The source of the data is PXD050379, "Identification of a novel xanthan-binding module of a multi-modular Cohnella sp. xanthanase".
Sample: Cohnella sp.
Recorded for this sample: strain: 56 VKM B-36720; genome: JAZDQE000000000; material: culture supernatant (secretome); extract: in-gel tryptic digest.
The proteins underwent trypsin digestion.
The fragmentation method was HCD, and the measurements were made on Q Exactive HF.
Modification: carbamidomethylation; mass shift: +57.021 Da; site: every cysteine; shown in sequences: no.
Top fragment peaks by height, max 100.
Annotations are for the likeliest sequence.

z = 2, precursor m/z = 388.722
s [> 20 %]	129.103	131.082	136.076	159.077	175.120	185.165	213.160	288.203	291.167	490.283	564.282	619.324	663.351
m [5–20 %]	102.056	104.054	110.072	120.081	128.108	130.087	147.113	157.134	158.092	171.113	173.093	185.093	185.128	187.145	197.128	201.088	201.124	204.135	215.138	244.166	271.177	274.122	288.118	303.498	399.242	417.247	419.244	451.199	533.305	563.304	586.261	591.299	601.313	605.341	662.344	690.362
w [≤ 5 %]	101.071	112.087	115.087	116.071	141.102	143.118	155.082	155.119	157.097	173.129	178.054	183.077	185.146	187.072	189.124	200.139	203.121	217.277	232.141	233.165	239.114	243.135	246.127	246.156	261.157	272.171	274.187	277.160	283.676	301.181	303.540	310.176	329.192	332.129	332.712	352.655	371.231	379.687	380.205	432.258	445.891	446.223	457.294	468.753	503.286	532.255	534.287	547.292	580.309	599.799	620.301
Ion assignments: y(1)+ = 147.113, y(2)+ = 204.135, y(3)+ = 291.167, y(4)+ = 451.199, y(5)+ = 564.282, y(6)+ = 663.351, b(2)+ = 213.160, y(1)-H2O+ = 129.103, y(1)-NH3+ = 130.087, a(2)+ = 185.165, parent-NH3++ = 380.205
Peptide: IVLCSGK, probability 99%
Modifications: only the fixed ones
Monoisotopic mass: 775.4262 Da
Share of listed intensity explained: 29%
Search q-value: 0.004
Source protein: 2-oxoglutarate dehydrogenase E1 component (odhA, A0ABT6TET2)
Observed mass: 775.429 Da
Order taken from the database: none